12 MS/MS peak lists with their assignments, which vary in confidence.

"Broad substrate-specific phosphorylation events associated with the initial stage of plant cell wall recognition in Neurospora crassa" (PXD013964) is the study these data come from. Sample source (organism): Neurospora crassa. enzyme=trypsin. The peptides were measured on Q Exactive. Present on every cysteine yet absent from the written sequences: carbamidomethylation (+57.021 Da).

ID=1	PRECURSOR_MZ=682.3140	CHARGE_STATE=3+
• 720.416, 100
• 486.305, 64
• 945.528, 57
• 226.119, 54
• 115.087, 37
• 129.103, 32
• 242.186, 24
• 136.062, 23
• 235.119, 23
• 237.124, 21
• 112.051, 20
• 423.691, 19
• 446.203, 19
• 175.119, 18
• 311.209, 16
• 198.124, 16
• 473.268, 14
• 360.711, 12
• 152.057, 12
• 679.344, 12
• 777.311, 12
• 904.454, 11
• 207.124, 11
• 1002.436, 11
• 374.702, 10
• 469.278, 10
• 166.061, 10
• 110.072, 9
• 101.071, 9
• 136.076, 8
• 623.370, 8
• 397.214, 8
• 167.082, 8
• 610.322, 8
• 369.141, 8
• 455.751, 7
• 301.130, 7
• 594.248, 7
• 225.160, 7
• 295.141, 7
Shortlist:
1. KIS[+79.9663]PSDS[+79.9663]PQPQPHPTLR (prob. 90%)
2. KISPS[+79.9663]DS[+79.9663]PQPQPHPTLR (prob. 5%)
The doubt is over which residue is modified.
Ion assignments for the leading candidate: 175.119: y1, 486.305: y4, 623.370: y5, 720.416: y6, 360.711: y6^2, 945.528: y8, 473.268: y8^2, 242.186: b2, 469.278: y4-NH3, 225.160: b2-NH3, 311.209: b3-H3PO4, 610.322: b6-H3PO4, 777.311: b7-H3PO4, 1002.436: b9-H3PO4, 198.124: internal-PQ-CO, 207.124: internal-PH-CO, 226.119: internal-PQ, 235.119: internal-PH, 101.071: imm(Q), 110.072: imm(H)

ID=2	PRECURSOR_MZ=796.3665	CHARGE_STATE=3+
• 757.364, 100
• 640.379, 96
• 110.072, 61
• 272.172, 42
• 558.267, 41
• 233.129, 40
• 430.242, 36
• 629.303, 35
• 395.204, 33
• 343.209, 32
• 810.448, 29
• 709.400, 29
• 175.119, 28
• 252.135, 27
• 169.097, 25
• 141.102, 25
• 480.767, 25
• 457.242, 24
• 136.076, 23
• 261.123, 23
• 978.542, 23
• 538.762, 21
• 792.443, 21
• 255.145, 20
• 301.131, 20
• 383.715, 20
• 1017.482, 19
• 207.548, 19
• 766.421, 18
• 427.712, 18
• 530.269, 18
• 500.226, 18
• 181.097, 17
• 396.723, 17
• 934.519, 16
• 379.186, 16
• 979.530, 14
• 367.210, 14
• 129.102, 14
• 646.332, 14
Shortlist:
1. TGVHYAQPYLT[+79.9663]PATS[+79.9663]PLSAPR (prob. 98%)
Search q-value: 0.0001
Ion assignments: 175.119: y1, 272.172: y2, 343.209: y3, 430.242: y4, 640.379: y6, 538.762: y10^2, 395.204: b4, 558.267: b5, 629.303: b6, 757.364: b7, 379.186: b7^2, 427.712: b8^2, 1017.482: b9, 255.145: y2-NH3, 709.400: y7-H3PO4, 810.448: y8-H3PO4, 978.542: y10-H3PO4, 367.210: a4, 530.269: a5, 141.102: internal-PA-CO, 169.097: internal-PA, 233.129: internal-PY-CO, 261.123: internal-PY, 301.131: internal-HY, 500.226: internal-HYAQ, 110.072: imm(H), 136.076: imm(Y)

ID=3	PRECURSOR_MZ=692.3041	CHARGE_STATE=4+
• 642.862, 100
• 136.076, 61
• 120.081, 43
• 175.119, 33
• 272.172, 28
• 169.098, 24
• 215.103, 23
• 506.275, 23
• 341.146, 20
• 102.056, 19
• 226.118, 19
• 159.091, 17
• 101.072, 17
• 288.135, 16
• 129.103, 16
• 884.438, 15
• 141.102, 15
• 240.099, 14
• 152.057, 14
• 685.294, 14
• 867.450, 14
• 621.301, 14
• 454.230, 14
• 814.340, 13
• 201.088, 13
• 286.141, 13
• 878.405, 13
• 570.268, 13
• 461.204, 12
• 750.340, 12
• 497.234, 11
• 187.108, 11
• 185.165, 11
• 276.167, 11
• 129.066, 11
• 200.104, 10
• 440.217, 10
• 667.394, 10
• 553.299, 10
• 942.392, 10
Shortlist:
1. VDAAT[+79.9663]LPAYEAGSVAEAQQEDFM[+15.9949]TR (prob. 50%)
2. VDAATLPAYEAGS[+79.9663]VAEAQQEDFM[+15.9949]TR (prob. 20%)
3. VDAATLPAY[+79.9663]EAGSVAEAQQEDFM[+15.9949]TR (prob. 15%)
The doubt is over which residue is modified.
Ion assignments for the leading candidate: 175.119: y1, 276.167: y2, 570.268: y4, 685.294: y5, 814.340: y6, 942.392: y7, 215.103: b2, 286.141: b3, 506.275: y4-CH4SO, 621.301: y5-CH4SO, 750.340: y6-CH4SO, 878.405: y7-CH4SO, 440.217: b5-H3PO4, 553.299: b6-H3PO4, 884.438: b9-H3PO4, 187.108: a2, 461.204: internal-PAYE, 101.072: imm(Q), 102.056: imm(E), 120.081: imm(F), 136.076: imm(Y)

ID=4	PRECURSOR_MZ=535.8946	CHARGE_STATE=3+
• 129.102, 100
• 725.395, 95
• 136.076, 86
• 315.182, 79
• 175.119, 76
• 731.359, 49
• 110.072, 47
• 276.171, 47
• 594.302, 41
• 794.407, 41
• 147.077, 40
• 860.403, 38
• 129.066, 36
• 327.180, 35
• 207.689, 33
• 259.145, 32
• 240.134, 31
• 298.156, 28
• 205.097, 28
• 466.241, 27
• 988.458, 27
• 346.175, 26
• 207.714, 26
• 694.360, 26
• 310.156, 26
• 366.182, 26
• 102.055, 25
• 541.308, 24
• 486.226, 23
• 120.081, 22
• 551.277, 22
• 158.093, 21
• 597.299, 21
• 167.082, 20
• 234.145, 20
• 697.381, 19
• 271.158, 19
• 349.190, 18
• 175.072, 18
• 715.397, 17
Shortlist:
1. SSS[+79.9663]YLQEHQQYR (prob. 65%)
2. SSSY[+79.9663]LQEHQQYR (prob. 15%)
3. SS[+79.9663]SYLQEHQQYR (prob. 10%)
4. S[+79.9663]SSYLQEHQQYR (prob. 10%)
The doubt is over which residue is modified.
Ion assignments for the leading candidate: 175.119: y1, 466.241: y3, 594.302: y4, 731.359: y5, 366.182: y5^2, 860.403: y6, 988.458: y7, 551.277: y8^2, 175.072: b2, 158.093: y1-NH3, 486.226: y7-NH3^2, 147.077: a2, 102.055: imm(E), 110.072: imm(H), 136.076: imm(Y)

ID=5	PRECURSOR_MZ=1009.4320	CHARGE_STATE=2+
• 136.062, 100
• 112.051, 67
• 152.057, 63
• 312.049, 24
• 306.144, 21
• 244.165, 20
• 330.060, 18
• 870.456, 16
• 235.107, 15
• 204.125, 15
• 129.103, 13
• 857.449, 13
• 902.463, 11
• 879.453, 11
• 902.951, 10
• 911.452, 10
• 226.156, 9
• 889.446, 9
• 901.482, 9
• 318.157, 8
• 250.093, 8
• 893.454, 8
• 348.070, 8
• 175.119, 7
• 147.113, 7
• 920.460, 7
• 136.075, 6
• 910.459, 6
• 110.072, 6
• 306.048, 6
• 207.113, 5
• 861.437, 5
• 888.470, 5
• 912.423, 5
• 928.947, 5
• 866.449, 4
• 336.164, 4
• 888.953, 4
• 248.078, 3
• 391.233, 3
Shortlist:
1. YAAITQPRPHS[+79.9663]GM[+15.9949]TS[+79.9663]PK (prob. 45%)
2. YAAITQPRPHSGM[+15.9949]T[+79.9663]S[+79.9663]PK (prob. 25%)
3. YAAIT[+79.9663]QPRPHSGM[+15.9949]TS[+79.9663]PK (prob. 10%)
4. YAAITQPRPHS[+79.9663]GM[+15.9949]T[+79.9663]SPK (prob. 5%)
5. another sequence or form (prob. 15%)
The doubt is over which residue is modified.
Ion assignments for the leading candidate: 147.113: y1, 244.165: y2, 235.107: b2, 306.144: b3, 901.482: b8, 129.103: y1-H2O, 226.156: y2-H2O, 207.113: a2, 110.072: imm(H), 136.075: imm(Y)

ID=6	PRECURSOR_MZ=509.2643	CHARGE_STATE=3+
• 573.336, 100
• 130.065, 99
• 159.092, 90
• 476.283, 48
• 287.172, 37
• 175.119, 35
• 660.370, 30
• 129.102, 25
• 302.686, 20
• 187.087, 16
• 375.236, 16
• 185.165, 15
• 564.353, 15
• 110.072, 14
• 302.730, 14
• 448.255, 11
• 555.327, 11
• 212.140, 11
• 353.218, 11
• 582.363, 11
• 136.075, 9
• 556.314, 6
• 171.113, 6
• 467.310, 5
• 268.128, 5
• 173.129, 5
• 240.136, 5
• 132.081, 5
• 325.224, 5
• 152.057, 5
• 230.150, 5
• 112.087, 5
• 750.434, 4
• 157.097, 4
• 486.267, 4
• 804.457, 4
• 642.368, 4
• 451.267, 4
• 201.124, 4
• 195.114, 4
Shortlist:
1. KTS[+79.9663]IGLWSPTSLR (prob. 85%)
2. KT[+79.9663]SIGLWSPTSLR (prob. 5%)
The doubt is over which residue is modified.
Ion assignments for the leading candidate: 175.119: y1, 375.236: y3, 476.283: y4, 573.336: y5, 287.172: y5^2, 660.370: y6, 230.150: b2, 555.327: y5-H2O, 556.314: y5-NH3, 212.140: b2-H2O, 582.363: b6-H3PO4, 171.113: internal-IG, 173.129: internal-SL-CO, 201.124: internal-SL, 112.087: imm(R-NH3), 159.092: imm(W)

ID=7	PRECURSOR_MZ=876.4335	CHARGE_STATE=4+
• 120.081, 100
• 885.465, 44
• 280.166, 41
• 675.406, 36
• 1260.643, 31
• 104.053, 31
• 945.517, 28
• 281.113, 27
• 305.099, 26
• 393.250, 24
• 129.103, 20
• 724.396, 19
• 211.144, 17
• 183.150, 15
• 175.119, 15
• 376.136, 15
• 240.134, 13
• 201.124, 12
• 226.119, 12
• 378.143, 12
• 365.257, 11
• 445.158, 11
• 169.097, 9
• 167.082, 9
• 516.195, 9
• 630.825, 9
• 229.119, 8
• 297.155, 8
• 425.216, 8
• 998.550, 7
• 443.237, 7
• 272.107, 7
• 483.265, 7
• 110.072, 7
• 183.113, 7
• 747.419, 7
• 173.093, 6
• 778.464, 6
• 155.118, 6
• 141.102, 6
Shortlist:
1. [+42.0106]-MMASAT[+79.9663]PIVTALPQAQSTVSPTAQLPANSPIMR (prob. 20%)
2. [+42.0106]-MMAS[+79.9663]ATPIVTALPQAQSTVSPTAQLPANSPIMR (prob. 20%)
3. [+42.0106]-MMASATPIVTALPQAQSTVS[+79.9663]PTAQLPANSPIMR (prob. 10%)
4. another sequence or form (prob. 50%)
The doubt is over which residue is modified.
Ion assignments for the leading candidate: 175.119: y1, 885.465: y8, 443.237: y8^2, 998.550: y9, 305.099: b2, 376.136: b3, 445.158: b4-H2O, 516.195: b5-H2O, 297.155: internal-PQA, 425.216: internal-PQAQ, 104.053: imm(M)

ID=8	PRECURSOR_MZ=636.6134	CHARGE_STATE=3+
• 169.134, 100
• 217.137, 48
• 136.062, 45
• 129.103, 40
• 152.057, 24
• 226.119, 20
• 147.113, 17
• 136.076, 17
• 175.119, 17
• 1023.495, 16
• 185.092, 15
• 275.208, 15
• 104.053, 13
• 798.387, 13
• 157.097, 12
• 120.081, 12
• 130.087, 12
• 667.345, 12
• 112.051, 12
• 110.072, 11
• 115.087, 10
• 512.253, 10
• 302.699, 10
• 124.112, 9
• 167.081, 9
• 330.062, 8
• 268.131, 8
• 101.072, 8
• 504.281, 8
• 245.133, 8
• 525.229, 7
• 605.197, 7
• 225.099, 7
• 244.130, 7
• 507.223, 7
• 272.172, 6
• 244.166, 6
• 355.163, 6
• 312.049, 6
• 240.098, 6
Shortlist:
1. LMPSTSST[+79.9663]PQMYNDKK (prob. 30%)
2. LMPS[+79.9663]TSSTPQMYNDKK (prob. 25%)
3. LMPSTSS[+79.9663]TPQMYNDKK (prob. 15%)
4. LMPSTS[+79.9663]STPQMYNDKK (prob. 15%)
5. another sequence or form (prob. 15%)
The doubt is over which residue is modified.
Ion assignments for the leading candidate: 147.113: y1, 275.208: y2, 504.281: y4, 667.345: y5, 798.387: y6, 1023.495: y8, 512.253: y8^2, 245.133: b2, 129.103: y1-H2O, 130.087: y1-NH3, 244.130: y4-NH3^2, 217.137: a2, 101.072: imm(Q), 104.053: imm(M), 136.076: imm(Y)

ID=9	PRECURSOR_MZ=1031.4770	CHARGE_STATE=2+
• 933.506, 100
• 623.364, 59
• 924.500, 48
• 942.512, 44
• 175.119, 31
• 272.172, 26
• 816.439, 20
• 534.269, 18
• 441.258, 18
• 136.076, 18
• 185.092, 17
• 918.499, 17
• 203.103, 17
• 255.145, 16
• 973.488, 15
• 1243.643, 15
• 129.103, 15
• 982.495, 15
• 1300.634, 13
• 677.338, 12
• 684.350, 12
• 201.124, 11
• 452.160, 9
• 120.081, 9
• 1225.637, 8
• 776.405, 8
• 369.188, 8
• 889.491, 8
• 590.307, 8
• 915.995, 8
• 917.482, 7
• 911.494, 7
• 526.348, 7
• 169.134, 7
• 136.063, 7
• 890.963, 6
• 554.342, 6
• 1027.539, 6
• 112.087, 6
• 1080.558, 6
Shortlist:
1. LGGGRIS[+79.9663]PTSS[+79.9663]IVSGFNPR (prob. 45%)
2. LGGGRIS[+79.9663]PTS[+79.9663]SIVSGFNPR (prob. 30%)
3. LGGGRIS[+79.9663]PT[+79.9663]SSIVSGFNPR (prob. 20%)
The doubt is over which residue is modified.
Ion assignments for the leading candidate: 175.119: y1, 272.172: y2, 590.307: y5, 677.338: y6, 776.405: y7, 889.491: y8, 441.258: b5, 554.342: b6, 255.145: y2-NH3, 369.188: y3-NH3, 1243.643: y12-H3PO4, 623.364: b7-H3PO4, 526.348: a6, 982.495: parent-H3PO4^2, 112.087: imm(R-NH3), 120.081: imm(F)

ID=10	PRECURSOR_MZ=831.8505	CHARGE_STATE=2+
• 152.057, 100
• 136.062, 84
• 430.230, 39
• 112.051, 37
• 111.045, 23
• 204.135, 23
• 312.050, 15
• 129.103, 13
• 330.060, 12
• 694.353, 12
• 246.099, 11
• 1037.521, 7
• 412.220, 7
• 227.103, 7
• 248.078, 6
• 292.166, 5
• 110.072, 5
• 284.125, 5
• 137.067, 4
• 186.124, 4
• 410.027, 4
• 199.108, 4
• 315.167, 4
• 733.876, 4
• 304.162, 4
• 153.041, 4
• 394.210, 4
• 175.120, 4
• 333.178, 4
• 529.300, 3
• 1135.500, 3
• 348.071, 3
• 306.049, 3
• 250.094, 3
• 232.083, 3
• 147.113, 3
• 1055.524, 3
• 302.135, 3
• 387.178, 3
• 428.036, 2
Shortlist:
1. KYTS[+79.9663]QS[+79.9663]HAAVPEGK (prob. 40%)
2. KYT[+79.9663]SQS[+79.9663]HAAVPEGK (prob. 35%)
3. KYT[+79.9663]S[+79.9663]QSHAAVPEGK (prob. 10%)
4. another sequence or form (prob. 15%)
The doubt is over which residue is modified.
Ion assignments for the leading candidate: 147.113: y1, 204.135: y2, 333.178: y3, 430.230: y4, 529.300: y5, 292.166: b2, 129.103: y1-H2O, 186.124: y2-H2O, 315.167: y3-H2O, 412.220: y4-H2O, 1135.500: b10-H3PO4, 110.072: imm(H)

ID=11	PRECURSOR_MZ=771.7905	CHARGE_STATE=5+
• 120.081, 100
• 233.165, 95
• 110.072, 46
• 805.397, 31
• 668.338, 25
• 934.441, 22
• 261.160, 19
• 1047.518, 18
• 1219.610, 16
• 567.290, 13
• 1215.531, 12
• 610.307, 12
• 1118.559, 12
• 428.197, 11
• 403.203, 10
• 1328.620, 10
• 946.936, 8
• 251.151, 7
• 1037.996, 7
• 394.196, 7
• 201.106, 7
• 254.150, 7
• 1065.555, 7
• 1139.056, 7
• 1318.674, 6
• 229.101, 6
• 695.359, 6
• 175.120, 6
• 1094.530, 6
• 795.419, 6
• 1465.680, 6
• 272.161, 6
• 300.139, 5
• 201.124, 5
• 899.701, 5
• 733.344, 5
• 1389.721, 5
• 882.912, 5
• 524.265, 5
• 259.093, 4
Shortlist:
1. FIEELIDRCPSDLHPMAQLSLAVTALEHTSSFAR (prob. 90%)
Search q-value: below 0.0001
Ion assignments: 175.120: y1, 567.290: y5, 668.338: y6, 805.397: y7, 403.203: y7^2, 934.441: y8, 1047.518: y9, 524.265: y9^2, 1118.559: y10, 1219.610: y11, 610.307: y11^2, 1318.674: y12, 1389.721: y13, 695.359: y13^2, 795.419: y15^2, 1065.555: y20^2, 261.160: b2, 394.196: y7-H2O^2, 233.165: a2, 201.106: internal-PM-CO, 201.124: internal-LS, 229.101: internal-PM, 251.151: internal-LH, 254.150: internal-SLA-H2O, 259.093: internal-EE, 272.161: internal-SLA, 300.139: internal-PMA, 428.197: internal-PMAQ, 110.072: imm(H), 120.081: imm(F)

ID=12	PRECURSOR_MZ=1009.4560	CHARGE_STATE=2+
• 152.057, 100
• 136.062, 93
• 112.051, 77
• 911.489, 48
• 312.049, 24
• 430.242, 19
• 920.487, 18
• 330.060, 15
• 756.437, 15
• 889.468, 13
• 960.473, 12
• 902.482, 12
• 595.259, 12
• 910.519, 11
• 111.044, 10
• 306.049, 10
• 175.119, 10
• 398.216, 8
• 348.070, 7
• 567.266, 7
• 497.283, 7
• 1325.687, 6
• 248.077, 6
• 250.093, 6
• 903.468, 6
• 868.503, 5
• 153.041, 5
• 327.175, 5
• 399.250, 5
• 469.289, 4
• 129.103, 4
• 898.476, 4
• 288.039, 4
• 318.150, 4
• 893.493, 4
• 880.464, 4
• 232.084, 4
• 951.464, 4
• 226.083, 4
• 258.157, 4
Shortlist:
1. RTS[+79.9663]AVPSSTGAS[+79.9663]PTKPSAR (prob. 70%)
2. RTS[+79.9663]AVPS[+79.9663]STGASPTKPSAR (prob. 5%)
3. RTS[+79.9663]AVPSS[+79.9663]TGASPTKPSAR (prob. 5%)
4. another sequence or form (prob. 20%)
The doubt is over which residue is modified.
Ion assignments for the leading candidate: 175.119: y1, 430.242: y4, 756.437: y7, 258.157: b2, 595.259: b5, 1325.687: y14-H3PO4, 327.175: b3-H3PO4, 398.216: b4-H3PO4, 497.283: b5-H3PO4, 567.266: a5, 960.473: parent-H3PO4^2